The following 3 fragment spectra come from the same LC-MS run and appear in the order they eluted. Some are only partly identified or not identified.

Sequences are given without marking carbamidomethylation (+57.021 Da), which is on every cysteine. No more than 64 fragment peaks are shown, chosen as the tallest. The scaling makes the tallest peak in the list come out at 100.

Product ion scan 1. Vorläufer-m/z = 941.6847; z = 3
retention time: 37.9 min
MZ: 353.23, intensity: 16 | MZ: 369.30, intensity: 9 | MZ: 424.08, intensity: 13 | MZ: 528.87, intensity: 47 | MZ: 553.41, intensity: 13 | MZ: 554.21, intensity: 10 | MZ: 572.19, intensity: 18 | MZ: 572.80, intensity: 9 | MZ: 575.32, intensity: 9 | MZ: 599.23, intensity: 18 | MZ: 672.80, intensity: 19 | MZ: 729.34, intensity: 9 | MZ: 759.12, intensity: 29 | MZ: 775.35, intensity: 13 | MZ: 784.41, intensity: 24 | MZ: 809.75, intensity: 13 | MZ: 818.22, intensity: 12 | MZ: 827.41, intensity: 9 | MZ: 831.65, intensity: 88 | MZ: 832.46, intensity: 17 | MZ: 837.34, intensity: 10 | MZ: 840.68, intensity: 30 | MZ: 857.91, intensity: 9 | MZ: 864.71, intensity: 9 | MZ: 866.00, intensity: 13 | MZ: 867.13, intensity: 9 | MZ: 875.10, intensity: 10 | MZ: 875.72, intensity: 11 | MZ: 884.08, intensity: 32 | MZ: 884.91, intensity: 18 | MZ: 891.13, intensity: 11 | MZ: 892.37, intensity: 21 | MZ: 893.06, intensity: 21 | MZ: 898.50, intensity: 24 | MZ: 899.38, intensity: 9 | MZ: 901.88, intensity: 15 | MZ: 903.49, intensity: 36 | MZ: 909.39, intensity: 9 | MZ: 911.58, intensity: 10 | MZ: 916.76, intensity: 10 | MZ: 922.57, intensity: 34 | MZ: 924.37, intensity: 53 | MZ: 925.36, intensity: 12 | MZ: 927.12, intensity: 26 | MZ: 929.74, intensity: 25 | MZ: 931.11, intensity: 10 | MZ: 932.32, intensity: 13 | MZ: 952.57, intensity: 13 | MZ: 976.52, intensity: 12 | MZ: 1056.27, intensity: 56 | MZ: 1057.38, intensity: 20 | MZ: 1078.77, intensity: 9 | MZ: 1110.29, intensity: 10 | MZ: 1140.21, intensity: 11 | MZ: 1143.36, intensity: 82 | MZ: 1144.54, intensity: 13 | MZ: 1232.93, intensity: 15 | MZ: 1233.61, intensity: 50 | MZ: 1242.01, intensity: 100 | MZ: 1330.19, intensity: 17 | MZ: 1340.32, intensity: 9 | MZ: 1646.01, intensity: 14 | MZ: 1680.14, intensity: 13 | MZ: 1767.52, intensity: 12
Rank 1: GGPEPPAS(ph)SEM(ox)DDNSLSPEACYECK, 45% or GGPEPPASS(ph)EM(ox)DDNSLSPEACYECK, 40% or GGPEPPASSEM(ox)DDNS(ph)LSPEACYECK, 5%
Localization is not certain.
Neutral mass: 2822.032 Da
Marked peaks (top candidate):
MZ: 353.23, intensity: 16, ion: ? | MZ: 369.30, intensity: 9, ion: ? | MZ: 424.08, intensity: 13, ion: ? | MZ: 528.87, intensity: 47, ion: y8^2 | MZ: 553.41, intensity: 13, ion: ? | MZ: 554.21, intensity: 10, ion: ? | MZ: 572.19, intensity: 18, ion: y9^2 | MZ: 572.80, intensity: 9, ion: ? | MZ: 575.32, intensity: 9, ion: ? | MZ: 599.23, intensity: 18, ion: y4 | MZ: 672.80, intensity: 19, ion: ? | MZ: 729.34, intensity: 9, ion: y12^2 | MZ: 759.12, intensity: 29, ion: y5 | MZ: 775.35, intensity: 13, ion: b15-H2O^2 | MZ: 784.41, intensity: 24, ion: b15^2 | MZ: 809.75, intensity: 13, ion: ? | MZ: 818.22, intensity: 12, ion: ? | MZ: 827.41, intensity: 9, ion: ? | MZ: 831.65, intensity: 88, ion: b16-H2O^2 | MZ: 832.46, intensity: 17, ion: ? | MZ: 837.34, intensity: 10, ion: ? | MZ: 840.68, intensity: 30, ion: b16^2 | MZ: 857.91, intensity: 9, ion: ? | MZ: 864.71, intensity: 9, ion: ? | MZ: 866.00, intensity: 13, ion: ? | MZ: 867.13, intensity: 9, ion: ? | MZ: 875.10, intensity: 10, ion: ? | MZ: 875.72, intensity: 11, ion: ? | MZ: 884.08, intensity: 32, ion: b17^2 or b18-H3PO4^2 | MZ: 884.91, intensity: 18, ion: ? | MZ: 891.13, intensity: 11, ion: ? | MZ: 892.37, intensity: 21, ion: ? | MZ: 893.06, intensity: 21, ion: ? | MZ: 898.50, intensity: 24, ion: ? | MZ: 899.38, intensity: 9, ion: ? | MZ: 901.88, intensity: 15, ion: ? | MZ: 903.49, intensity: 36, ion: ? | MZ: 909.39, intensity: 9, ion: ? | MZ: 911.58, intensity: 10, ion: ? | MZ: 916.76, intensity: 10, ion: ? | MZ: 922.57, intensity: 34, ion: ? | MZ: 924.37, intensity: 53, ion: ? | MZ: 925.36, intensity: 12, ion: ? | MZ: 927.12, intensity: 26, ion: ? | MZ: 929.74, intensity: 25, ion: ? | MZ: 931.11, intensity: 10, ion: ? | MZ: 932.32, intensity: 13, ion: ? | MZ: 952.57, intensity: 13, ion: ? | MZ: 976.52, intensity: 12, ion: ? | MZ: 1056.27, intensity: 56, ion: y8 | MZ: 1057.38, intensity: 20, ion: y8 iso1 | MZ: 1078.77, intensity: 9, ion: ? | MZ: 1110.29, intensity: 10, ion: ? | MZ: 1140.21, intensity: 11, ion: ? | MZ: 1143.36, intensity: 82, ion: y9 | MZ: 1144.54, intensity: 13, ion: y9 iso1 | MZ: 1232.93, intensity: 15, ion: ? | MZ: 1233.61, intensity: 50, ion: ? | MZ: 1242.01, intensity: 100, ion: y21^2 | MZ: 1330.19, intensity: 17, ion: ? | MZ: 1340.32, intensity: 9, ion: ? | MZ: 1646.01, intensity: 14, ion: ? | MZ: 1680.14, intensity: 13, ion: ? | MZ: 1767.52, intensity: 12, ion: b17

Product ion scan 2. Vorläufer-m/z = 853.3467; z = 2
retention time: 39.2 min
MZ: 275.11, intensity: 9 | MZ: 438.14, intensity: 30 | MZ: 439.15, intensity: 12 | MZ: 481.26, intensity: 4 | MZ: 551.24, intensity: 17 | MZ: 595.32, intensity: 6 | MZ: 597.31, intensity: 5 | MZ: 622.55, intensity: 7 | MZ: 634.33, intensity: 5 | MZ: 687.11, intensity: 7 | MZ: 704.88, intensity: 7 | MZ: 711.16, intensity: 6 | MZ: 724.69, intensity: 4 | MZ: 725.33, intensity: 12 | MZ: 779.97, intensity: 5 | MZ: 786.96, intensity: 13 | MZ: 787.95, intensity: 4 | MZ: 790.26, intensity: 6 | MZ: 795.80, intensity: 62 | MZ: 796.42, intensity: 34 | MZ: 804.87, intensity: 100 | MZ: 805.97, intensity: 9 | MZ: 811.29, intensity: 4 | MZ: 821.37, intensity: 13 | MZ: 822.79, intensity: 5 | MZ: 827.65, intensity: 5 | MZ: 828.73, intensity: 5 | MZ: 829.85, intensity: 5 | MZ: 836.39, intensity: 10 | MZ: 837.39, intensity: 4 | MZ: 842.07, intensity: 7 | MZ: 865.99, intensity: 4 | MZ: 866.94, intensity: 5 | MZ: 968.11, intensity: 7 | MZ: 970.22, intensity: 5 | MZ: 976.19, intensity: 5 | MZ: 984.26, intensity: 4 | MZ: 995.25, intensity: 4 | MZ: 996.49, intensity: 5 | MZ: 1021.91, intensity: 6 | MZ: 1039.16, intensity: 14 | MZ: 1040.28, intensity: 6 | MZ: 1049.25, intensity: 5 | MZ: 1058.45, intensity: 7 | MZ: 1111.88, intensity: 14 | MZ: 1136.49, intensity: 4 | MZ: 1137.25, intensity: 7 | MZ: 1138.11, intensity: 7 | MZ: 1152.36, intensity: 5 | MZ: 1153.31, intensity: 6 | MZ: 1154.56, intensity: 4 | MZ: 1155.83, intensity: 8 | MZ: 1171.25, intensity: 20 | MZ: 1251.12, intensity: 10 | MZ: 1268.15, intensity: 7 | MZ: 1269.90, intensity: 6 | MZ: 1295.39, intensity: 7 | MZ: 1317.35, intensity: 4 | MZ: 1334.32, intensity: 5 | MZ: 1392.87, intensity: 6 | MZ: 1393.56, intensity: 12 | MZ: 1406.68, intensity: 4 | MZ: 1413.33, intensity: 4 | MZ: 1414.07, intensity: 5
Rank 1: EAIS(ph)DDEDEALYQK, 90%
Calculated mass: 1704.6768 Da
Neutral mass: 1704.679 Da
Marked peaks:
MZ: 275.11, intensity: 9, ion: y2 | MZ: 438.14, intensity: 30, ion: y3 | MZ: 439.15, intensity: 12, ion: y3 iso1 | MZ: 481.26, intensity: 4, ion: b4 | MZ: 551.24, intensity: 17, ion: y4 | MZ: 595.32, intensity: 6, ion: ? | MZ: 597.31, intensity: 5, ion: ? | MZ: 622.55, intensity: 7, ion: ? | MZ: 634.33, intensity: 5, ion: ? | MZ: 687.11, intensity: 7, ion: ? | MZ: 704.88, intensity: 7, ion: ? | MZ: 711.16, intensity: 6, ion: b6 | MZ: 724.69, intensity: 4, ion: ? | MZ: 725.33, intensity: 12, ion: ? | MZ: 779.97, intensity: 5, ion: ? | MZ: 786.96, intensity: 13, ion: ? | MZ: 787.95, intensity: 4, ion: ? | MZ: 790.26, intensity: 6, ion: ? | MZ: 795.80, intensity: 62, ion: ? | MZ: 796.42, intensity: 34, ion: ? | MZ: 804.87, intensity: 100, ion: ? | MZ: 805.97, intensity: 9, ion: ? | MZ: 811.29, intensity: 4, ion: ? | MZ: 821.37, intensity: 13, ion: ? | MZ: 822.79, intensity: 5, ion: ? | MZ: 827.65, intensity: 5, ion: ? | MZ: 828.73, intensity: 5, ion: ? | MZ: 829.85, intensity: 5, ion: ? | MZ: 836.39, intensity: 10, ion: ? | MZ: 837.39, intensity: 4, ion: ? | MZ: 842.07, intensity: 7, ion: ? | MZ: 865.99, intensity: 4, ion: ? | MZ: 866.94, intensity: 5, ion: ? | MZ: 968.11, intensity: 7, ion: ? | MZ: 970.22, intensity: 5, ion: ? | MZ: 976.19, intensity: 5, ion: ? | MZ: 984.26, intensity: 4, ion: ? | MZ: 995.25, intensity: 4, ion: ? | MZ: 996.49, intensity: 5, ion: ? | MZ: 1021.91, intensity: 6, ion: ? | MZ: 1039.16, intensity: 14, ion: ? | MZ: 1040.28, intensity: 6, ion: ? | MZ: 1049.25, intensity: 5, ion: ? | MZ: 1058.45, intensity: 7, ion: ? | MZ: 1111.88, intensity: 14, ion: ? | MZ: 1136.49, intensity: 4, ion: ? | MZ: 1137.25, intensity: 7, ion: b10-H2O | MZ: 1138.11, intensity: 7, ion: ? | MZ: 1152.36, intensity: 5, ion: ? | MZ: 1153.31, intensity: 6, ion: ? | MZ: 1154.56, intensity: 4, ion: ? | MZ: 1155.83, intensity: 8, ion: ? | MZ: 1171.25, intensity: 20, ion: ? | MZ: 1251.12, intensity: 10, ion: ? | MZ: 1268.15, intensity: 7, ion: ? | MZ: 1269.90, intensity: 6, ion: ? | MZ: 1295.39, intensity: 7, ion: ? | MZ: 1317.35, intensity: 4, ion: ? | MZ: 1334.32, intensity: 5, ion: ? | MZ: 1392.87, intensity: 6, ion: ? | MZ: 1393.56, intensity: 12, ion: ? | MZ: 1406.68, intensity: 4, ion: ? | MZ: 1413.33, intensity: 4, ion: b12-H2O | MZ: 1414.07, intensity: 5, ion: ?

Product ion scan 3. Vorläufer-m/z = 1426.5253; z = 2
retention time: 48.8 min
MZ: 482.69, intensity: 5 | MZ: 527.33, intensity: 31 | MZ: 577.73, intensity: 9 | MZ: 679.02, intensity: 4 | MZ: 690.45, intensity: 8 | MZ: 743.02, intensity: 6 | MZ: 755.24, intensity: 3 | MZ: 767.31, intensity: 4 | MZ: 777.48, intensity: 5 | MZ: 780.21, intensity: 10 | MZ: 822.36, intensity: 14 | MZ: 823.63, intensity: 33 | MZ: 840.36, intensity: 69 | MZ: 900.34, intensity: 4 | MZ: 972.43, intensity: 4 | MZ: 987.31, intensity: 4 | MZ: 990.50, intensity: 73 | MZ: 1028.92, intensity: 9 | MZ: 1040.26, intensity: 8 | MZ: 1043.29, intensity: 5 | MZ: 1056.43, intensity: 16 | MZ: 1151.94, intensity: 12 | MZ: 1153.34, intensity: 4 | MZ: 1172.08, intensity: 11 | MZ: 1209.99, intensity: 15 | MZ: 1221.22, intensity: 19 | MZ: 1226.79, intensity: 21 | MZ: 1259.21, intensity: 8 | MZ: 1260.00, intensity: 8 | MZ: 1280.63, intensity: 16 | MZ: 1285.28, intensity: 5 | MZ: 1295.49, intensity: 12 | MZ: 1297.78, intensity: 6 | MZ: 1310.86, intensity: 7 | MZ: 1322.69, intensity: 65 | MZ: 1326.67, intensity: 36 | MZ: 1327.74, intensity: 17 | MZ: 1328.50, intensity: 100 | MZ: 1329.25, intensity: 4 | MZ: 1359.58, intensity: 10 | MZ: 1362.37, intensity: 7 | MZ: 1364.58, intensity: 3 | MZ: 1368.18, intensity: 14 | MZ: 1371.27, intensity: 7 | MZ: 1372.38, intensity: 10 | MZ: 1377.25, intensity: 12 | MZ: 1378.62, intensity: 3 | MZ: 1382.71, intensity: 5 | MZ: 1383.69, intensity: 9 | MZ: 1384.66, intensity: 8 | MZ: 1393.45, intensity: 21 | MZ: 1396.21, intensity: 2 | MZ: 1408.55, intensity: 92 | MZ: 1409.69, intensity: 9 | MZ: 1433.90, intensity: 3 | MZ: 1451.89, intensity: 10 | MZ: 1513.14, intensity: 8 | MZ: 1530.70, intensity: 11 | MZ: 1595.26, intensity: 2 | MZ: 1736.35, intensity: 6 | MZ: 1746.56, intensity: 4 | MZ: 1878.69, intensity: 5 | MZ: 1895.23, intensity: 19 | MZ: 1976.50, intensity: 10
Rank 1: EMGWQEDS(ph)ENDETCAPLTEDEMR, 90%
Calculated mass: 2851.0296 Da
Neutral mass: 2851.036 Da
Marked peaks:
MZ: 482.69, intensity: 5, ion: ? | MZ: 527.33, intensity: 31, ion: ? | MZ: 577.73, intensity: 9, ion: ? | MZ: 679.02, intensity: 4, ion: ? | MZ: 690.45, intensity: 8, ion: ? | MZ: 743.02, intensity: 6, ion: ? | MZ: 755.24, intensity: 3, ion: ? | MZ: 767.31, intensity: 4, ion: ? | MZ: 777.48, intensity: 5, ion: ? | MZ: 780.21, intensity: 10, ion: y6 | MZ: 822.36, intensity: 14, ion: ? | MZ: 823.63, intensity: 33, ion: ? | MZ: 840.36, intensity: 69, ion: ? | MZ: 900.34, intensity: 4, ion: ? | MZ: 972.43, intensity: 4, ion: y8-H2O | MZ: 987.31, intensity: 4, ion: ? | MZ: 990.50, intensity: 73, ion: y8 | MZ: 1028.92, intensity: 9, ion: ? | MZ: 1040.26, intensity: 8, ion: ? | MZ: 1043.29, intensity: 5, ion: b8 | MZ: 1056.43, intensity: 16, ion: ? | MZ: 1151.94, intensity: 12, ion: ? | MZ: 1153.34, intensity: 4, ion: ? | MZ: 1172.08, intensity: 11, ion: ? | MZ: 1209.99, intensity: 15, ion: ? | MZ: 1221.22, intensity: 19, ion: ? | MZ: 1226.79, intensity: 21, ion: ? | MZ: 1259.21, intensity: 8, ion: y20-H2O^2 | MZ: 1260.00, intensity: 8, ion: ? | MZ: 1280.63, intensity: 16, ion: ? | MZ: 1285.28, intensity: 5, ion: ? | MZ: 1295.49, intensity: 12, ion: ? | MZ: 1297.78, intensity: 6, ion: ? | MZ: 1310.86, intensity: 7, ion: ? | MZ: 1322.69, intensity: 65, ion: y11 | MZ: 1326.67, intensity: 36, ion: ? | MZ: 1327.74, intensity: 17, ion: ? | MZ: 1328.50, intensity: 100, ion: ? | MZ: 1329.25, intensity: 4, ion: ? | MZ: 1359.58, intensity: 10, ion: ? | MZ: 1362.37, intensity: 7, ion: y22^2 | MZ: 1364.58, intensity: 3, ion: ? | MZ: 1368.18, intensity: 14, ion: ? | MZ: 1371.27, intensity: 7, ion: ? | MZ: 1372.38, intensity: 10, ion: ? | MZ: 1377.25, intensity: 12, ion: ? | MZ: 1378.62, intensity: 3, ion: ? | MZ: 1382.71, intensity: 5, ion: ? | MZ: 1383.69, intensity: 9, ion: ? | MZ: 1384.66, intensity: 8, ion: ? | MZ: 1393.45, intensity: 21, ion: ? | MZ: 1396.21, intensity: 2, ion: ? | MZ: 1408.55, intensity: 92, ion: ? | MZ: 1409.69, intensity: 9, ion: ? | MZ: 1433.90, intensity: 3, ion: ? | MZ: 1451.89, intensity: 10, ion: y12 | MZ: 1513.14, intensity: 8, ion: ? | MZ: 1530.70, intensity: 11, ion: b12 | MZ: 1595.26, intensity: 2, ion: ? | MZ: 1736.35, intensity: 6, ion: ? | MZ: 1746.56, intensity: 4, ion: ? | MZ: 1878.69, intensity: 5, ion: y16-H3PO4 | MZ: 1895.23, intensity: 19, ion: ? | MZ: 1976.50, intensity: 10, ion: y16

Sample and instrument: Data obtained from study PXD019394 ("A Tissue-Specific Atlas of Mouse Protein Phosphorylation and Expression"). The analysed material came from Mus musculus. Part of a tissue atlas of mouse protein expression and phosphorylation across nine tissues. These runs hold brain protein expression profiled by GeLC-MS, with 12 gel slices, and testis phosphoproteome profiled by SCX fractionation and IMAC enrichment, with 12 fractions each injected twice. Tissue protein extracts separated by SDS-PAGE (65 µg), gel slices digested in-gel with trypsin; phosphopeptides enriched by SCX fractionation and IMAC; LC-MS/MS on LTQ-Velos-Orbitrap. Recorded for this sample: run type: fraction series; material: testis; extract: phosphopeptides, SCX-IMAC enrichment; fraction: 3. Enzyme: trypsin. Frag. method: CID. Fragment m/z values are accurate only to about 0.5.